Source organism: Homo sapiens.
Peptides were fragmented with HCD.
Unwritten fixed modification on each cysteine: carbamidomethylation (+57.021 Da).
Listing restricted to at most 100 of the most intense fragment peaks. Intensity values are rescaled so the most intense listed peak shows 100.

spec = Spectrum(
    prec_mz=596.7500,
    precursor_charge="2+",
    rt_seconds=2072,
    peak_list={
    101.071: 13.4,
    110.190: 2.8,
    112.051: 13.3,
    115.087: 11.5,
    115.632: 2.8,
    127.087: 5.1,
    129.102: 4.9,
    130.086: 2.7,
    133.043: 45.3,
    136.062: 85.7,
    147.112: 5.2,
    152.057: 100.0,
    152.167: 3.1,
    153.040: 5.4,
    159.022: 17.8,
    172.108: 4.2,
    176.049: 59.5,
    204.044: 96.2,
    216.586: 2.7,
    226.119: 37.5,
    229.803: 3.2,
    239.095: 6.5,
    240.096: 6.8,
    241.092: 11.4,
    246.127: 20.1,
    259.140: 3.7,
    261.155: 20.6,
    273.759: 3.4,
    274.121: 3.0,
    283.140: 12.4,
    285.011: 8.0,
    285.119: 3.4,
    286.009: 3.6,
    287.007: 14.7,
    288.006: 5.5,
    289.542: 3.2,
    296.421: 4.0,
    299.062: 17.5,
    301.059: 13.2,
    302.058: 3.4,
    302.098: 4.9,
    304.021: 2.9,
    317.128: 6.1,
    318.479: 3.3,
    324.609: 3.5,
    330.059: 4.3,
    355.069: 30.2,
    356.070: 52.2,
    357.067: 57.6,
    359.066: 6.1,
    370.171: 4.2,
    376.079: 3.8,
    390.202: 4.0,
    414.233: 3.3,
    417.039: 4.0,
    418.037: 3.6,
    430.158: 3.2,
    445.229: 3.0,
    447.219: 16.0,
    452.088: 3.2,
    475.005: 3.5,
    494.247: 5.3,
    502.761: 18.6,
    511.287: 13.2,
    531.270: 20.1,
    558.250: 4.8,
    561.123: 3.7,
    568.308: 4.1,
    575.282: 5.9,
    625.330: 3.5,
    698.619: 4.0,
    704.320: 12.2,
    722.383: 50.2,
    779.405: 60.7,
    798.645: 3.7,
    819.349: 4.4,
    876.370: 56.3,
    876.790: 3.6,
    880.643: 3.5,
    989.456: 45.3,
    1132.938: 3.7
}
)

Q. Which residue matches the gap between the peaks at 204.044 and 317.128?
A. They sit 113.084 apart, and that matches leucine or isoleucine (L/I) (residue mass 113.084).

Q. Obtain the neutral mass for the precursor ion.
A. From (m/z − 1.00728) × 2 we get 1191.485 Da.

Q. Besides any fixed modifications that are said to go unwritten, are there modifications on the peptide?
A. Yes, this peptide carries carbamylation on the N-terminus.

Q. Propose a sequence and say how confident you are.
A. [Carbamyl]-CIGDEQGENK
How sure: high

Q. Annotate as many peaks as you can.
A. b1 204.044, a1 176.049, y8 876.370, C(cam) immonium 133.043, y9 989.456, y2 261.155, y4 447.219, Q immonium 101.071, y6 704.320, b2 317.128, y5 575.282, y1 147.112, GDE internal 302.098, y1-H2O 129.102, y5-NH3 558.250, y7 819.349, y3 390.202, GDEQ internal 430.158, y1-NH3 130.086

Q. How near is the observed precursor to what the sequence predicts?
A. Theoretical m/z = 596.7486, thus error = +2.4 ppm.

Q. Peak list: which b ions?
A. b1 and b2.

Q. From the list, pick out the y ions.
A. y1, y2, y3, y4, y5, y6, y7, y8 and y9.

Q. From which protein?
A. Lactotransferrin (LTF, P02788), residues 526 to 535.